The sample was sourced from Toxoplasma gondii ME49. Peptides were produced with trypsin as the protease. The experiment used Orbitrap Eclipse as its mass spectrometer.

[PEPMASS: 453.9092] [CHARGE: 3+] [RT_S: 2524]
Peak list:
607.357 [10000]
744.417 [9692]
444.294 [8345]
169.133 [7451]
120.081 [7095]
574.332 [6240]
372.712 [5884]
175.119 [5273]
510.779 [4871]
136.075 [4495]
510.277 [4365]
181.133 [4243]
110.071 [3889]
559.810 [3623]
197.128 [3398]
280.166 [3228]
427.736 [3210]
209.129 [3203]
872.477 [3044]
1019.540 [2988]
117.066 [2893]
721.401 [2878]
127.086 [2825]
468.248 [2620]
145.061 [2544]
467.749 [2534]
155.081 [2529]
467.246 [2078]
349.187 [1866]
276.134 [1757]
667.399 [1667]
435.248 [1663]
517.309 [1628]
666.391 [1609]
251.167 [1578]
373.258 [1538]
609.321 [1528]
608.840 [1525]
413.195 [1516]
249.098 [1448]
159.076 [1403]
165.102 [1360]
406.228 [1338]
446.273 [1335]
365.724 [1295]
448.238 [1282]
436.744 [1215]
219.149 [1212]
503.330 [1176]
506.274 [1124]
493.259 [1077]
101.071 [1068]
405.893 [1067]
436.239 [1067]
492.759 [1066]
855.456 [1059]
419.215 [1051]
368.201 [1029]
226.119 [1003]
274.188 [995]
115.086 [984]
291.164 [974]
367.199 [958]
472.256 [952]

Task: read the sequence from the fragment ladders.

The precursor appears at m/z 453.9092 with charge 3+; its neutral mass is 1358.706 Da.

y series, C-terminal residue first, counted from water plus a proton (19.018):
y1 175.119: +156.101 = R
y2 274.188: +99.069 = V
y3 373.258: +99.070 = V
y4 444.294: +71.036 = A
y5 607.357: +163.063 = Y
y6 744.417: +137.060 = H
y7 872.477: +128.060 = Q
y8 1019.540: +147.063 = F
From the end of the y ladder to the whole peptide (MH+): 340.17 = an unassigned stretch

Together the steps give <gap 340.17>FQHYAVVR, with each open stretch written as its mass.

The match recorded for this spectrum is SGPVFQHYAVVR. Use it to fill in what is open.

The gap of 340.17 is SGPV, calculated 340.175.
Calculated mass 1358.710 Da; observed 1358.706 Da.

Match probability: 99%
Annotated peaks: 607.357: y5, 744.417: y6, 444.294: y4, 169.133: int. PV-CO, 120.081: immonium F, 372.712: y6^2, 175.119: y1, 510.779: y8^2 M+1, 136.075: immonium Y, 510.277: y8^2, 110.071: immonium H, 559.810: y9^2, 197.128: int. PV, 872.477: y7, 1019.540: y8, 117.066: a2, 127.086: int. GP-CO, 145.061: b2, 155.081: int. GP, 276.134: int. FQ, 373.258: y3, 413.195: int. FQH, 406.228: y10^3 M+1, 448.238: precursor-NH3^3, 436.744: y7^2, 101.071: immonium Q, 405.893: y10^3, 855.456: y7-NH3, 274.188: y2, 472.256: int. PVFQ